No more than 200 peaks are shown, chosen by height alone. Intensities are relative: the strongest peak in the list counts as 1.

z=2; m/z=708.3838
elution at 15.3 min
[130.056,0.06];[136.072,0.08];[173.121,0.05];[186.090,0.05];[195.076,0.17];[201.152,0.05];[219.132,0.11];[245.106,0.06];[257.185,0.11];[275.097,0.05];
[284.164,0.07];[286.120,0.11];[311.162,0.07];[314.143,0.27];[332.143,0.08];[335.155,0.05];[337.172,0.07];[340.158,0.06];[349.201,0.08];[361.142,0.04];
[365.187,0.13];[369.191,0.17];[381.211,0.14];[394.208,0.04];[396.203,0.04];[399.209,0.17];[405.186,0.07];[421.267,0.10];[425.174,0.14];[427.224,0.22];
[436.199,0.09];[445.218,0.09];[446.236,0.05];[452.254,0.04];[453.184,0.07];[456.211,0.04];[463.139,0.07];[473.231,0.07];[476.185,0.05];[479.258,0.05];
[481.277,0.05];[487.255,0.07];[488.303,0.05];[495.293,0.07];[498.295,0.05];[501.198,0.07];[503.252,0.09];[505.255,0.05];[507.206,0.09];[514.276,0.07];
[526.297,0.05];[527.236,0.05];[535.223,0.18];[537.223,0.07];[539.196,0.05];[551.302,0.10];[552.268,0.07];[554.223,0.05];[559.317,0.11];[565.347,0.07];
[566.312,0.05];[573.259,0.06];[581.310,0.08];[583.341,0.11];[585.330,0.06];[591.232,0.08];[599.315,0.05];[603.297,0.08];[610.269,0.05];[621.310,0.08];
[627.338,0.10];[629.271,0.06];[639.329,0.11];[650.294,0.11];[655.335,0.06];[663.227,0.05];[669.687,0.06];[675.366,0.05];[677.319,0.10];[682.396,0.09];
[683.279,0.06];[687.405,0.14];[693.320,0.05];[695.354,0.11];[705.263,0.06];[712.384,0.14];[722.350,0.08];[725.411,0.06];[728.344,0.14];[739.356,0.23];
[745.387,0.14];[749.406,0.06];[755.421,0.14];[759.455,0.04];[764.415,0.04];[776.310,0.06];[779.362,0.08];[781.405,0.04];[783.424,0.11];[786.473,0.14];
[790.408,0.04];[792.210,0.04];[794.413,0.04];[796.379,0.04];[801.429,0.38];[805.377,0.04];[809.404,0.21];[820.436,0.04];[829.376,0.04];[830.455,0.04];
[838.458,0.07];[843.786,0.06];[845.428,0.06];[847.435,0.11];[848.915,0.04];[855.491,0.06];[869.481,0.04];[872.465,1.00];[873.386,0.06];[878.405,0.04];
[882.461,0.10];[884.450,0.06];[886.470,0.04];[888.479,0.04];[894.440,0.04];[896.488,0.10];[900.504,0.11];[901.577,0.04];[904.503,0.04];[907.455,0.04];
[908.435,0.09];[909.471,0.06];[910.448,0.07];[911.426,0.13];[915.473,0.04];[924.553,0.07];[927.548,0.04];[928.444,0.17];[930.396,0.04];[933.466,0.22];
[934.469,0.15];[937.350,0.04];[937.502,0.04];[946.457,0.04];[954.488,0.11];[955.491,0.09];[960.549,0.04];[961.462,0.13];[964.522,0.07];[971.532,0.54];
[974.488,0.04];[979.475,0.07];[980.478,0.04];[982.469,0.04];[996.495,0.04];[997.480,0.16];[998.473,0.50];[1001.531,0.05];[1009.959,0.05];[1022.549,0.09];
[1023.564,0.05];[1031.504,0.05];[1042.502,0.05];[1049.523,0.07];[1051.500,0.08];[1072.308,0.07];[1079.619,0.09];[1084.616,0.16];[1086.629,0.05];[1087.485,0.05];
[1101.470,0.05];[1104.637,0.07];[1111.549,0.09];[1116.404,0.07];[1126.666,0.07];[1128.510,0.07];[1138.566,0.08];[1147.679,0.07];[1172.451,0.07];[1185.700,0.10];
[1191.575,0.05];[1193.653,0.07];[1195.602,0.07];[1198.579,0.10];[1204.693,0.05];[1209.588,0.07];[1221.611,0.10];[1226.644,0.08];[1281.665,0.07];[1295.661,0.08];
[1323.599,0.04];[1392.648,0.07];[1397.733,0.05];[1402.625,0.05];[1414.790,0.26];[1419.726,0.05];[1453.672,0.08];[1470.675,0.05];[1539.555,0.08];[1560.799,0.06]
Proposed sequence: ETTLVANQLREAA [firm]
Modified residues: none | Chemical formula: C59H102N18O22 | Error: +8.1 ppm | Share of listed intensity explained: 21% | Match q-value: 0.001 | Taxon: Homo sapiens | Residues the ladder does not order: E1-T2, E11-A13
Peak labels: 314.143 -> b3-H2O | 332.143 -> b3 | 427.224 -> b4-H2O | 445.218 -> b4 | 446.236 -> y4 | 526.297 -> b5-H2O | 559.317 -> y5 | 655.335 -> b12-NH3²⁺ | 687.405 -> y6 | 712.384 -> b7-NH3 | 783.424 -> y7-H2O | 801.429 -> y7 | 872.465 -> y8 | 954.488 -> y9-NH3 | 955.491 -> y9-NH3 13C | 971.532 -> y9 | 1084.616 -> y10 | 1126.666 -> b10 | 1185.700 -> y11

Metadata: The sample was sourced from Homo sapiens. The sample: run type: fraction series; strain: IHW09013; material: HLA-homozygous B lymphoblastoid cells; medium: RPMI with 15% fetal bovine serum and sodium pyruvate; extract: HLA-DQ-bound peptides (SPVL3 antibody affinity eluate); fraction: RP-HPLC fraction 19. Enzyme field: none; sample not digested. Data acquired on TripleTOF 5600.